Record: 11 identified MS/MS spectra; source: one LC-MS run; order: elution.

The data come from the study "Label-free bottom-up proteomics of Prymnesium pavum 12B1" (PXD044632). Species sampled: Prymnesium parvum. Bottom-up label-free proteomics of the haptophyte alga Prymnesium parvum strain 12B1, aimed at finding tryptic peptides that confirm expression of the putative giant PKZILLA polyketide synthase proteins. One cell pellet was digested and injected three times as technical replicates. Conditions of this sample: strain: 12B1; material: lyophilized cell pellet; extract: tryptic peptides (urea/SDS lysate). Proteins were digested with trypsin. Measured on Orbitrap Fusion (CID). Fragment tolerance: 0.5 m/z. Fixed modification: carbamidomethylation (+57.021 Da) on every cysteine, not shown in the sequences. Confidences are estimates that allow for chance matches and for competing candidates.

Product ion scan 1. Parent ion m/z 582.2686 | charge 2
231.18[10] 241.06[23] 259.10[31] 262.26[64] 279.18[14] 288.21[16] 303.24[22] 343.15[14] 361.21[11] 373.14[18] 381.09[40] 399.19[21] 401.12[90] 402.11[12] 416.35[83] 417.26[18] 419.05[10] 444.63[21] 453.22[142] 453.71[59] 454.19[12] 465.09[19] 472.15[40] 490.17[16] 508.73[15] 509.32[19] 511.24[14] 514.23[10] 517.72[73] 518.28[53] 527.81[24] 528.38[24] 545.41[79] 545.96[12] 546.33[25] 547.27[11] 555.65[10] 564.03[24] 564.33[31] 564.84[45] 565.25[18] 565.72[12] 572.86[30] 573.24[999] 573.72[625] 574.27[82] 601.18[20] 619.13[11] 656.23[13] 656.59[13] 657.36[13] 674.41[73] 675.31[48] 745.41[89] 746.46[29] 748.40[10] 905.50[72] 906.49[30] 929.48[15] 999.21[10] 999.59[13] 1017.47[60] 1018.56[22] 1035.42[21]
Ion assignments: y2 +RK (303.24), y3 +L (416.35), y4 +E (545.41), y5 +E (674.41), y6 +A (745.41), y7 +C (905.50), y7++ (453.22), y8++ +E (517.72), b2 +EE (259.10), y4-NH3 (528.38), b2-H2O (241.06), b3-H2O (401.12), b4-H2O (472.15), b5-H2O (601.18), prec-H2O++ (573.24), b3-H2O isotope (402.11), y3 isotope (417.26), y6 isotope (746.46), y7 isotope (906.49)
Candidate: EECAEELRK 0.99
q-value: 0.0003
Protein's organism: Prymnesium parvum

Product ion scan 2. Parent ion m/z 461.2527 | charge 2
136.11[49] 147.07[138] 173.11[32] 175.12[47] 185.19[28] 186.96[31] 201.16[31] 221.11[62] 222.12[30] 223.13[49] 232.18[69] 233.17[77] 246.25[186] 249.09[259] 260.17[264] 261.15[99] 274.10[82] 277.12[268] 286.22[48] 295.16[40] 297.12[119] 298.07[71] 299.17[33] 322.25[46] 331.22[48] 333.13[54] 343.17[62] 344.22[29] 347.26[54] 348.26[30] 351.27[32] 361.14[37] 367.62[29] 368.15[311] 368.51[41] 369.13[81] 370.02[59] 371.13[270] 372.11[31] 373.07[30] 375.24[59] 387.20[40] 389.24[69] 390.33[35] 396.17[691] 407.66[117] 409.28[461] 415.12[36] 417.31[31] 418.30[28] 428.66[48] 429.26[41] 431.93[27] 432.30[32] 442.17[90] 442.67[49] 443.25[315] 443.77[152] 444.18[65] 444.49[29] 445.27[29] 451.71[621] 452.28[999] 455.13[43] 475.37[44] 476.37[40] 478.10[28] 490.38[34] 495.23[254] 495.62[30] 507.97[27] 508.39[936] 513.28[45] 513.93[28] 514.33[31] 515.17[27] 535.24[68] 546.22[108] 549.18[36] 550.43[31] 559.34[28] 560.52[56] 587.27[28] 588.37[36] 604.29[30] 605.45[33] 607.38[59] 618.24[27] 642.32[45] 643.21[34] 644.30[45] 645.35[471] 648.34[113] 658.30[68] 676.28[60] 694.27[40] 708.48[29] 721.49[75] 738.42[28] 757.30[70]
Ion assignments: y1 +K (147.07), y2 +V (246.25), y3 +Y (409.28), y4 +V (508.39), y5 +V (607.38), y6 +N (721.49), b2 +EA (201.16), b5 +NVV (513.28), b6 +Y (676.28), b3-H2O (297.12), b4-H2O (396.17), b5-H2O (495.23), a2 (173.11), a6 (648.34), prec-H2O++ (452.28), imm Y (136.11)
Candidate: EANVVYVK 0.99
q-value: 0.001
Protein's organism: Prymnesium parvum

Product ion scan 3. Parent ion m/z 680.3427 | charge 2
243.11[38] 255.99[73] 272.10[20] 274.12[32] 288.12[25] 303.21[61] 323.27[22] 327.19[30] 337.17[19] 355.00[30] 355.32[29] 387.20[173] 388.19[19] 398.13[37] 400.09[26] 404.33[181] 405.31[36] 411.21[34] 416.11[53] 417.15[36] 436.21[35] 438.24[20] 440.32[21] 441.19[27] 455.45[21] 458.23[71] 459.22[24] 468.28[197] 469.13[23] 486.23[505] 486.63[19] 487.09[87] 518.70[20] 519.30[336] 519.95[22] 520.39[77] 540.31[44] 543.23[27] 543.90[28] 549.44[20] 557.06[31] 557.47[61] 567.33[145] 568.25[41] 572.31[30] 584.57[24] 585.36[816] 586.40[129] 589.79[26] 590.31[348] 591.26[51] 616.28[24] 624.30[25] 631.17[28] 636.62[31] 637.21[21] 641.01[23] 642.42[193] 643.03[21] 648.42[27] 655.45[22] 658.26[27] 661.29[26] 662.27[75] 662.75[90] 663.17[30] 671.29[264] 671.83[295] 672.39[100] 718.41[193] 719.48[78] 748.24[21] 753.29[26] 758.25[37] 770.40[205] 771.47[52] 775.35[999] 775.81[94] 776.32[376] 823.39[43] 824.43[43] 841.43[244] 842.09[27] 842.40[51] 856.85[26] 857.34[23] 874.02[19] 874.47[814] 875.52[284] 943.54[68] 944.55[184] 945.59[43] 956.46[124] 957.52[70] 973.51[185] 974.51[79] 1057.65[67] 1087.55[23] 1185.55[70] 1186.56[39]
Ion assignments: y2 +QR (303.21), y3 +T (404.33), y4 +D (519.30), y5 +A (590.31), y6 +Q (718.41), y7 +G (775.35), y8 +V (874.47), y9 +V (973.51), b3 +GSE (274.12), b4 +L (387.20), b5 +V (486.23), b6 +V (585.36), b7 +G (642.42), b8 +Q (770.40), b9 +A (841.43), b10 +D (956.46), b11 +T (1057.65), b12 +Q (1185.55), y5-H2O (572.31), b5-H2O (468.28), b6-H2O (567.33), b7-H2O (624.30), b9-H2O (823.39), a5 (458.23), prec-H2O++ (671.29), b4 isotope (388.19), y3 isotope (405.31), b5-H2O isotope (469.13), b6-H2O isotope (568.25), b6 isotope (586.40), y5 isotope (591.26), y6 isotope (719.48), b8 isotope (771.47), y8 isotope (875.52), b10 isotope (957.52), y9 isotope (974.51), b12 isotope (1186.56)
Candidate: GSELVVGQADTQR 0.99
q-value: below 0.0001
Protein's organism: Prymnesium parvum

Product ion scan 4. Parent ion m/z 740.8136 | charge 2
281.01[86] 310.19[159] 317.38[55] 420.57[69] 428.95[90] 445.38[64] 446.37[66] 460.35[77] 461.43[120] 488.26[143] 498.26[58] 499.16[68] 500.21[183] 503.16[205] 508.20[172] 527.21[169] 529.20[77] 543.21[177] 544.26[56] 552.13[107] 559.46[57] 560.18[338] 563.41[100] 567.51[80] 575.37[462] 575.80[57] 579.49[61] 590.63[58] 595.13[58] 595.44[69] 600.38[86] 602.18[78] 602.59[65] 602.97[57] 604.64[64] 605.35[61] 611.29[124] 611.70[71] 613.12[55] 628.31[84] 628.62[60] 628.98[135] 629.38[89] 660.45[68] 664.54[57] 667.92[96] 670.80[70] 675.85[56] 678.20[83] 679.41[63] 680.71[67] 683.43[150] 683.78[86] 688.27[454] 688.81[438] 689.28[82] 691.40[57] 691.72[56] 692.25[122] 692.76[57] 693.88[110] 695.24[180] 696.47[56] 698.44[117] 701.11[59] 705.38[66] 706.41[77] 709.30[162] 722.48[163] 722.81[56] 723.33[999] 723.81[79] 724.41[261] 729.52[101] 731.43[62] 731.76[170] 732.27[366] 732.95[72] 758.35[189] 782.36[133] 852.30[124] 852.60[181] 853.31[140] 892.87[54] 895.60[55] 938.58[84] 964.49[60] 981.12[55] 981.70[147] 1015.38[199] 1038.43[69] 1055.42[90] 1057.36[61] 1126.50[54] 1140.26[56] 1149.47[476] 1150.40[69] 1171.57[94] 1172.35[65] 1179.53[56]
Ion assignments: y2 +YK (310.19), y4 +GM (498.26), y6 +PQ (723.33), y7 +E (852.60), y10 +PAE (1149.47), y10++ (575.37), y12++ +SE (683.43), b4 (428.95), b5 +A (500.21), b6 +E (629.38), b7 +E (758.35), b11 (1171.57), y6-NH3 (706.41), y8-NH3 (964.49), b6-H2O (611.29), prec-H2O++ (731.76), y10 isotope (1150.40)
Candidate: DSEPAEEPQGMYK 0.99
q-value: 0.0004
Protein's organism: Prymnesium parvum

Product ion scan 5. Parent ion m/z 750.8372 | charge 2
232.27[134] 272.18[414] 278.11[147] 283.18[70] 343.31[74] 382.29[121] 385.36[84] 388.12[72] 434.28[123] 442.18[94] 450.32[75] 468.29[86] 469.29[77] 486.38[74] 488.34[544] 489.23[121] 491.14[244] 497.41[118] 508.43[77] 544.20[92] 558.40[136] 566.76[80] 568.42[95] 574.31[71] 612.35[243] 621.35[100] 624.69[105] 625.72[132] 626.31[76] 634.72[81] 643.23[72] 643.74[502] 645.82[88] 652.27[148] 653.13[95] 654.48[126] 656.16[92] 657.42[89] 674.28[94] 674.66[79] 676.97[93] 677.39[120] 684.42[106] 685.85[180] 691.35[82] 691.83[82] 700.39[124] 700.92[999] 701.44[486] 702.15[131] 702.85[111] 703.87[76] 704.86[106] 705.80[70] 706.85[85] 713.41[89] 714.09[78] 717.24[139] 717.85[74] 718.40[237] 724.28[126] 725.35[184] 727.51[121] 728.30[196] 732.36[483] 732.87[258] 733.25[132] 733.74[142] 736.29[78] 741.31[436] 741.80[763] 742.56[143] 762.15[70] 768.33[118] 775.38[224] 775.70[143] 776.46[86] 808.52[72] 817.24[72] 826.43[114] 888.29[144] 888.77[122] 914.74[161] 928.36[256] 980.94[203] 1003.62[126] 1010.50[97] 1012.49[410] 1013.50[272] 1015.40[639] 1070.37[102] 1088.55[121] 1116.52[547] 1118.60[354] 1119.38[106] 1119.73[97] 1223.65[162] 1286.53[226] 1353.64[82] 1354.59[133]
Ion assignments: y2 +GR (232.27), y4 +SD (434.28), y5 +G (491.14), y7 +NY (768.33), y8 +C (928.36), y9 +S (1015.40), y9++ (508.43), y10 +T (1116.52), y12 +GL (1286.53), y12++ (643.74), y13++ +I (700.39), b3 +TIG (272.18), b4 +L (385.36), b5 +T (486.38), b9 (1010.50), b5-H2O (468.29), prec-H2O++ (741.80)
Candidate: TIGLTSCNYGSDGR 0.99
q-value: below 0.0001
Protein's organism: Prymnesium parvum

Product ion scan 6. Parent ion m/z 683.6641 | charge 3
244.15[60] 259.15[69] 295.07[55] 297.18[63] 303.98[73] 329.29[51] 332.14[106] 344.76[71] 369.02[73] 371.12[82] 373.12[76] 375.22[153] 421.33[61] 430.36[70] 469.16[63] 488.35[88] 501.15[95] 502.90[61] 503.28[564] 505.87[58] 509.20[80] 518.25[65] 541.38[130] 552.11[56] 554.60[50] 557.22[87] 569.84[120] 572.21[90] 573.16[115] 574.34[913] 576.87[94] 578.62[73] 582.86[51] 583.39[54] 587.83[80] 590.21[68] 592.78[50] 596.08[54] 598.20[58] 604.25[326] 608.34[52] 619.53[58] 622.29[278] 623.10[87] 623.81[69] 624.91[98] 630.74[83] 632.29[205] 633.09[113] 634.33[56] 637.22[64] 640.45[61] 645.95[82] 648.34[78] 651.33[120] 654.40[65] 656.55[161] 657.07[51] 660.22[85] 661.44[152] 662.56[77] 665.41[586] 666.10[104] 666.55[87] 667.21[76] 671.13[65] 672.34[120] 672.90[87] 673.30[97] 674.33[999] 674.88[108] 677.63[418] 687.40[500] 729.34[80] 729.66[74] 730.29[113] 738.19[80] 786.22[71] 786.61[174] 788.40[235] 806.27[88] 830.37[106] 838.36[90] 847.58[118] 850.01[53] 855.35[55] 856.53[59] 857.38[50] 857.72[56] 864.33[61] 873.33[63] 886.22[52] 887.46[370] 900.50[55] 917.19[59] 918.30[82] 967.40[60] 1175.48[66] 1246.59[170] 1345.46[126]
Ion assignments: y3 +AER (375.22), y4 +Q (503.28), y5 +A (574.34), y6 +I (687.40), y7 +V (786.61), y11++ (622.29), y15++ (830.37), y16++ +N (887.46), b5 (590.21), b7 +TD (806.27), b11++ (632.29), b15++ (838.36), b2-NH3 (259.15), b3-NH3 (373.12), b4-H2O (501.15), b5-H2O (572.21), b5-NH3 (573.16), b6-NH3 (674.33), b7-H2O (788.40), b8-NH3 (918.30), b10-NH3 (1175.48), b11-NH3 (1246.59), b12-H2O++ (672.90), b13-H2O++ (729.34), prec-H2O+++ (677.63)
Candidate: QFNEATDEKEAVIAQAER 0.99
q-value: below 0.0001
Protein's organism: Prymnesium parvum

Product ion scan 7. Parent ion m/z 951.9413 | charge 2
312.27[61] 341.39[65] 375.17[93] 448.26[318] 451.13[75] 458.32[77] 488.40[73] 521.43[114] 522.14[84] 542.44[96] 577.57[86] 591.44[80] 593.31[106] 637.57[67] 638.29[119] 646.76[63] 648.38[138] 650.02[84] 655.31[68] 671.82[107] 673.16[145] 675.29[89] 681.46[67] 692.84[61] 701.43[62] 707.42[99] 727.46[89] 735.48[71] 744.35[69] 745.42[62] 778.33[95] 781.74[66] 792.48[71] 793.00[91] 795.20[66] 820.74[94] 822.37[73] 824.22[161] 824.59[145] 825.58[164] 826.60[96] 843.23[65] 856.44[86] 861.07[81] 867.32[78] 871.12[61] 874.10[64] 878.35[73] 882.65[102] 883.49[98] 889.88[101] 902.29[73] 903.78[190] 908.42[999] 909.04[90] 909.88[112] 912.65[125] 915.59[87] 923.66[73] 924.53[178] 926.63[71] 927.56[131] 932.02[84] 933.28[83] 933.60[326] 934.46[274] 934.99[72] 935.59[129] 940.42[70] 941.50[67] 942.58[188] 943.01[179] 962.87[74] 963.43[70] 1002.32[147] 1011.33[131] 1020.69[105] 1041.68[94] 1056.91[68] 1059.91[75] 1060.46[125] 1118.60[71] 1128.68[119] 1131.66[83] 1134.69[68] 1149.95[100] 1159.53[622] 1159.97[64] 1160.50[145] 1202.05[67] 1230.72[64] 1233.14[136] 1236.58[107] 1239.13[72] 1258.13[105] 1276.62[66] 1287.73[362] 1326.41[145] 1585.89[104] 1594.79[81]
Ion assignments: y5 (648.38), y8 +DEA (963.43), y10 +PV (1159.53), y11 +A (1230.72), y12 +G (1287.73), b8 (673.16), b9 +A (744.35), b11 +PV (940.42), b15 (1326.41), y6-H2O (701.43), b8-H2O (655.31), prec-H2O++ (943.01)
Candidate: LASAASDGAPVDEAACLER 0.90
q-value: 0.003
Protein's organism: Prymnesium parvum

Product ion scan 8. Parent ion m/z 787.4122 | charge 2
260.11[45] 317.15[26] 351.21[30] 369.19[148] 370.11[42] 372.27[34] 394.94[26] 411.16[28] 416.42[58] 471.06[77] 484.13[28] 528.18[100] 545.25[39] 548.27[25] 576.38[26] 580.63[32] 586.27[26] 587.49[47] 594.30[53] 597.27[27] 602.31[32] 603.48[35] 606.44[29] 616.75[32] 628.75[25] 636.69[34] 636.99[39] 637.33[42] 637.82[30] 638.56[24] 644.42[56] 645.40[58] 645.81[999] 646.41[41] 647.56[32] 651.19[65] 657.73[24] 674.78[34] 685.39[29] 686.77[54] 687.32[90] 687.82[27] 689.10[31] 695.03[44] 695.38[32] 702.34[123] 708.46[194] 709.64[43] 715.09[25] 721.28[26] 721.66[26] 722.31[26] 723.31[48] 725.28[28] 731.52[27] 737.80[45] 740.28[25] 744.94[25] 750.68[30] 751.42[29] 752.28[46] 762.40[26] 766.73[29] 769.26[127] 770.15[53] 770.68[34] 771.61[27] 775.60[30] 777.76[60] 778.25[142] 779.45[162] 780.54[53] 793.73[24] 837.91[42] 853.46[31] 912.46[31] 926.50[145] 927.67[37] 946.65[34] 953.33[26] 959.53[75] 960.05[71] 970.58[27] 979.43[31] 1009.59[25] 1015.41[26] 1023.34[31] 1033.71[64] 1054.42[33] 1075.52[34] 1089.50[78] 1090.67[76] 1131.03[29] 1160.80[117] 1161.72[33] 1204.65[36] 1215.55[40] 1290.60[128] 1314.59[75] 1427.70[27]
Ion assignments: y2 +LK (260.11), y6 (602.31), y12 (1290.60), y12++ (645.81), y13++ +L (702.34), b12 (1215.55), b13 +V (1314.59), b14 +L (1427.70), a7 (687.32), prec-H2O++ (778.25)
Candidate: LGLPCSSQETAAVLK 0.99
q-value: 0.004
Protein's organism: Prymnesium parvum

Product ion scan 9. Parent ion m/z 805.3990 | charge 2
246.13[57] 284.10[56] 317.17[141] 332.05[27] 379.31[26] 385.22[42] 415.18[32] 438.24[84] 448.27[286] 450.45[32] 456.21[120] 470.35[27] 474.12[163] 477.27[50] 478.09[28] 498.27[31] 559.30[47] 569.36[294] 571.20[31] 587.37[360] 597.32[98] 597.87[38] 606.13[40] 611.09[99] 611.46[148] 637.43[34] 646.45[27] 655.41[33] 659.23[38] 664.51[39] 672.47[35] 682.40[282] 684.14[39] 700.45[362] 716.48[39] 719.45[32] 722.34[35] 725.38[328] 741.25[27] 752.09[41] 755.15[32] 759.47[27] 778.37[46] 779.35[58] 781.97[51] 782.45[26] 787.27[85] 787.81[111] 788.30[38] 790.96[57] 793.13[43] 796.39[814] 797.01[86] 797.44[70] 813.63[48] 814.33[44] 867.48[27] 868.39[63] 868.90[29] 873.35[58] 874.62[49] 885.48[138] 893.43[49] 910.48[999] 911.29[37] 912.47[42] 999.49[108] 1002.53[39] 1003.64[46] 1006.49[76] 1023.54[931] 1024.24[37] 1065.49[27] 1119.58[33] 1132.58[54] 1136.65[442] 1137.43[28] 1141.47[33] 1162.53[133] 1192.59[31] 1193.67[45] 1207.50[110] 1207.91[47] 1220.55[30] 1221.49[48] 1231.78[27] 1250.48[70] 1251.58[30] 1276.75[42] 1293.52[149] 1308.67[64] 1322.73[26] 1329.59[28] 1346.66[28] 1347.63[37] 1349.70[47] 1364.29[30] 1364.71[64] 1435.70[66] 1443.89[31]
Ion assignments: y2 +AR (246.13), y3 +A (317.17), y4 +M (448.27), y5 +Y (611.46), y6 +N (725.38), y8 +NA (910.48), y9 +L (1023.54), y10 +I (1136.65), y11 +A (1207.50), y12 +T (1308.67), b5 (474.12), b6 +I (587.37), b7 +L (700.45), b9 +NA (885.48), b10 +N (999.49), b11 +Y (1162.53), b12 +M (1293.52), b13 +A (1364.71), b14 +A (1435.70), y7-H2O (778.37), y7-NH3 (779.35), y8-NH3 (893.43), y9-NH3 (1006.49), y10-NH3 (1119.58), b3-H2O (284.10), b4-H2O (385.22), b5-H2O (456.21), b6-H2O (569.36), b7-H2O (682.40), b9-H2O (867.48), b9-NH3 (868.39), b13-H2O (1346.66), b13-NH3 (1347.63), a6 (559.30), y8 isotope (911.29)
Candidate: ATETAILNANYMAAR 0.99
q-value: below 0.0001
Protein's organism: Prymnesium parvum

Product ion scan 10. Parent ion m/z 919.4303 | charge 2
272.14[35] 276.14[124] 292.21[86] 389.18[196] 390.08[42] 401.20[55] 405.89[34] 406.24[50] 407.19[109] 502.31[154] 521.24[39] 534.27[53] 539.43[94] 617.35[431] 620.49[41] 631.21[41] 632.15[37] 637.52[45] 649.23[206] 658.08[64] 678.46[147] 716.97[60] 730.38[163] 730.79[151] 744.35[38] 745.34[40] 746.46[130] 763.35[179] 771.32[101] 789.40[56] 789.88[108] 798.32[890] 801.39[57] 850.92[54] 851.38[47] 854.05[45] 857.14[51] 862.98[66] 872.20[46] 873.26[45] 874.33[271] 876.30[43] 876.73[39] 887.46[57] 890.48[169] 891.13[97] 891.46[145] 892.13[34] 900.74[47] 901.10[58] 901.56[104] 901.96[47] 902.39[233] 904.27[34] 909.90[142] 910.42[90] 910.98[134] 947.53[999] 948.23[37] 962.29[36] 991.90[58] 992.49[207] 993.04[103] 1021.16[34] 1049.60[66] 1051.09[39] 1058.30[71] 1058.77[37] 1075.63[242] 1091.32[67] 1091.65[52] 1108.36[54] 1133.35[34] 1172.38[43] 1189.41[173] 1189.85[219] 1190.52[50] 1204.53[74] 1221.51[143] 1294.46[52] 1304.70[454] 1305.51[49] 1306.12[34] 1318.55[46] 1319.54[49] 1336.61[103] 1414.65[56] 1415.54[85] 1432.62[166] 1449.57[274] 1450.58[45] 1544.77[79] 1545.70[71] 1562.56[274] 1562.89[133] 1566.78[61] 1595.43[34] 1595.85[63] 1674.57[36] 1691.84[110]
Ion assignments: y2 +EK (276.14), y3 +I (389.18), y4 +L (502.31), y5 +D (617.35), y6 +I (730.38), y7 +C (890.48), y8 +G (947.53), y9 +Q (1075.63), y10 +N (1189.41), y11 +D (1304.70), y12 +Q (1432.62), y12++ (716.97), y13 +Y (1595.85), y13++ (798.32), y14++ +E (862.98), b3 +IEY (406.24), b4 +Q (534.27), b5 +D (649.23), b6 +N (763.35), b7 +Q (891.13), b8 +G (948.23), b9 +C (1108.36), b10 +I (1221.51), b11 +D (1336.61), b12 +L (1449.57), b13 +I (1562.56), b14 +E (1691.84), y12-H2O (1414.65), y12-NH3 (1415.54), b5-H2O (631.21), b6-H2O (745.34), b6-NH3 (746.46), b7-NH3 (874.33), b9-NH3 (1091.32), b10-NH3 (1204.53), b11-H2O (1318.55), b11-NH3 (1319.54), b13-H2O (1544.77), prec-H2O++ (910.42), y3 isotope (390.08), y11 isotope (1305.51), b12 isotope (1450.58)
Candidate: IEYQDNQGCIDLIEK 0.99
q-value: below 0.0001

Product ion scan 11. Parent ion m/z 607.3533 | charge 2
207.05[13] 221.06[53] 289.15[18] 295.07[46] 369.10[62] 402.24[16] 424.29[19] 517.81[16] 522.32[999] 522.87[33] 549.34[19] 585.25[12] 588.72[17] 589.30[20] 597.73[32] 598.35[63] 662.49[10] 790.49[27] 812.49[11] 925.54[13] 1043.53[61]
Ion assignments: y3 +GGR (289.15), y4 +I (402.24), y5 +F (549.34), y7 +QI (790.49), y10 +PGV (1043.53), y10++ (522.32), b5 (424.29), b8 +QIF (812.49), b9 +I (925.54), prec-H2O++ (598.35)
Candidate: AVPGVQIFIGGR 0.99
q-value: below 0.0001
Protein's organism: Prymnesium parvum